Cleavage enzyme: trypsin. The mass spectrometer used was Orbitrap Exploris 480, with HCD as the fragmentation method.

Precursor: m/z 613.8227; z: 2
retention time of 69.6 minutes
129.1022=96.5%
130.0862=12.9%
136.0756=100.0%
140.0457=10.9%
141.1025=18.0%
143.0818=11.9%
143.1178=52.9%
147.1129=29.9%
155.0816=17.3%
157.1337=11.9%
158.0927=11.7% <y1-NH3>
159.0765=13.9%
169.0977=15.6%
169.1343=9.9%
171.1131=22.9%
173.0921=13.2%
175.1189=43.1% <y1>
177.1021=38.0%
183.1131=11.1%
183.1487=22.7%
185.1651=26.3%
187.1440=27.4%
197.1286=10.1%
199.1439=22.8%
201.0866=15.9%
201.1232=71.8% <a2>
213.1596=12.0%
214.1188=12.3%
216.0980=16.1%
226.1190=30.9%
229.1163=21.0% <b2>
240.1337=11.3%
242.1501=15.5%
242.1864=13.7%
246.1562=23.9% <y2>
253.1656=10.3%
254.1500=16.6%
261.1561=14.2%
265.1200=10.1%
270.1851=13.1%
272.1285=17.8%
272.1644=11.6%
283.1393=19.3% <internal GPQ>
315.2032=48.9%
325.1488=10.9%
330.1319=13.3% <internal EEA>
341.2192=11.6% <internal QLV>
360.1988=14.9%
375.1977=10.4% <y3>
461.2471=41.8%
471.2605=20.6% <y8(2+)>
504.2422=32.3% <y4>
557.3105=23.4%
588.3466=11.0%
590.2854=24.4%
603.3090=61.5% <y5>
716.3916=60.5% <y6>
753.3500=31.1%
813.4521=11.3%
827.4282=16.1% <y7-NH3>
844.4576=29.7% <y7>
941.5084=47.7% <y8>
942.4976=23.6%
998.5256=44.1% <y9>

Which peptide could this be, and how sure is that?
DIGPQLVEEAR [0.99]

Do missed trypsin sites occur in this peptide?
None were missed.